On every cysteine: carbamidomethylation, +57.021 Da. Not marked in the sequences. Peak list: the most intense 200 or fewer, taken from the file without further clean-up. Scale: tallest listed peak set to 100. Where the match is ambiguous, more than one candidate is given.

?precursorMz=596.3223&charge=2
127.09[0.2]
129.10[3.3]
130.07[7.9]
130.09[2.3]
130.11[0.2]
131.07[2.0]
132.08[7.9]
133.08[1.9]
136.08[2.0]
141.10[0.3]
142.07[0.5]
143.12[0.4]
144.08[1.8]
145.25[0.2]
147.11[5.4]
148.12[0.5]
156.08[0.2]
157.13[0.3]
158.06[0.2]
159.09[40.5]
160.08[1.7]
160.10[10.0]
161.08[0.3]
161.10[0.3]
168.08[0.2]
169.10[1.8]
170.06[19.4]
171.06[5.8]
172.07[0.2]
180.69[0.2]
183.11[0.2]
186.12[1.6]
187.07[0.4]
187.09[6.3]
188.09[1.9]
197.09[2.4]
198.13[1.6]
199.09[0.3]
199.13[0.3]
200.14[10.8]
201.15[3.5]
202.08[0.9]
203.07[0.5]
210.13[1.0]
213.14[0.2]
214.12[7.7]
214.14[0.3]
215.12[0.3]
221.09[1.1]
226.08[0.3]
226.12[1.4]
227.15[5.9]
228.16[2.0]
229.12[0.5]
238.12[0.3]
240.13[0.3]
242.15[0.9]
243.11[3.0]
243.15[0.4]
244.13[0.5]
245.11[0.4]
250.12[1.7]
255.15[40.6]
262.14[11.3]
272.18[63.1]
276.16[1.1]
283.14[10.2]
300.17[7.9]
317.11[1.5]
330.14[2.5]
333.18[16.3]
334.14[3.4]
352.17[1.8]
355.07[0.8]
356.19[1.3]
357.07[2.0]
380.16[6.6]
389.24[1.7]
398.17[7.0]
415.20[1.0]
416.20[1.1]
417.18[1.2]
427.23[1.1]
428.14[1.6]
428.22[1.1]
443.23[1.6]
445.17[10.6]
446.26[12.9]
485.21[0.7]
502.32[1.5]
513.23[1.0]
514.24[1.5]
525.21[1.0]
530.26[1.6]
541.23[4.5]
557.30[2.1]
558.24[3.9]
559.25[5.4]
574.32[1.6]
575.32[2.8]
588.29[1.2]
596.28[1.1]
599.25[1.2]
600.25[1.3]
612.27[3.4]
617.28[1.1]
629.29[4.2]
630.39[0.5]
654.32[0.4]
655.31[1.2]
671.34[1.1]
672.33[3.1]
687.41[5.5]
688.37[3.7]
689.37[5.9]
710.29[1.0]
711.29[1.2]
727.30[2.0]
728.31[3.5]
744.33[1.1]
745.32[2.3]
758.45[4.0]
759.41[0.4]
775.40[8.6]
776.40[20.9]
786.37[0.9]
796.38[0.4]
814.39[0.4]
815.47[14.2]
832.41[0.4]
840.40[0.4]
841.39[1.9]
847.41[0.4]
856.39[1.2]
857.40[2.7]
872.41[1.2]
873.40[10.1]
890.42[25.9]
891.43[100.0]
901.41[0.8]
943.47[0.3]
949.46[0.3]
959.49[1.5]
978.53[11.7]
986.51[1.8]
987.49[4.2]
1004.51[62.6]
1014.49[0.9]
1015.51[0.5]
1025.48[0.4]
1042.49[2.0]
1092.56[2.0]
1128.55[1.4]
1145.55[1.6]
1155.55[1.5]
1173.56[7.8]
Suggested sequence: VNYGAGGALLEK (prob. 90%)
Formula: C53H86N14O17; Calculated monoisotopic mass: 1190.6295 Da; Error: +0.4 ppm; Share of listed intensity explained: 9%; Backbone bonds with an ion: 10 of 11; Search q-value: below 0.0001
Fragment matches: 129.10 = y_1-18 | 130.09 = y_1-17 | 130.11 = y_1-18 isotope | 136.08 = Y immonium | 147.11 = y_1 | 148.12 = y_1 isotope | 186.12 = a_2 | 197.09 = b_2-17 | 214.12 = b_2 | 215.12 = b_2 isotope | 276.16 = y_2 | 389.24 = y_3 | 416.20 = b_4-18 | 417.18 = b_4-17 | 502.32 = y_4 | 630.39 = y_6 | 687.41 = y_7 | 758.45 = y_8 | 786.37 = b_9-17 | 815.47 = y_9 | 978.53 = y_10 | 1092.56 = y_11

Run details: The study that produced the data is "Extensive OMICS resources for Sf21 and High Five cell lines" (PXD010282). The study's record names Spodoptera frugiperda and Trichoplusia ni. The digestion used trypsin. Processing: isotope clusters collapsed and converted to charge 1; other peaks left as measured.